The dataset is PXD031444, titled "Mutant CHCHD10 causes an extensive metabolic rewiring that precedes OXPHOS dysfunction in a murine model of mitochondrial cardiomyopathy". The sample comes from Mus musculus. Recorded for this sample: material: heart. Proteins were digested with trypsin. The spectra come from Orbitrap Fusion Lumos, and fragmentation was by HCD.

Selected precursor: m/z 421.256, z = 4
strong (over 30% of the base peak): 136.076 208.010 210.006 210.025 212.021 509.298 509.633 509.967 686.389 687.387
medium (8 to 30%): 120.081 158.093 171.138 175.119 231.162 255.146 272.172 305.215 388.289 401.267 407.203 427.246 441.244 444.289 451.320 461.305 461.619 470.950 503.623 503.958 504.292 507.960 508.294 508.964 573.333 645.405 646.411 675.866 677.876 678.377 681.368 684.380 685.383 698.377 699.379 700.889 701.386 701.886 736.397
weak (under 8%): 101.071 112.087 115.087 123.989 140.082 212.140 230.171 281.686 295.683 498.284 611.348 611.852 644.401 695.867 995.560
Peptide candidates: {"[TMTpro]-REYQPK[TMTpro]PR": "near certain"}
Modifications: a TMTpro tag on the N-terminus and a TMTpro tag on K6 | Chemical formula: C63[13C]14H126N18[15N]4O19 | Protein: Endophilin-A1 (Sh3gl2, Q62420) | Residues: 253-260 | Organism: Mus musculus | Residues whose order the peaks leave open: Y3-Q4, P5-K6
Peak identities:
ion	m/z
imm(Q)	101.071
imm(R-NH3)	112.087
imm(Y)	136.076
y1-NH3	158.093
y1	175.119
b1++	231.162
y2-NH3	255.146
y2	272.172
b2++	295.683
cleaved tag	305.215
y4++	401.267
b4++	441.244
b6+++	470.950
b2-NH3	573.333
y7++	611.348
y7++ M+1	611.852
b3-NH3	736.397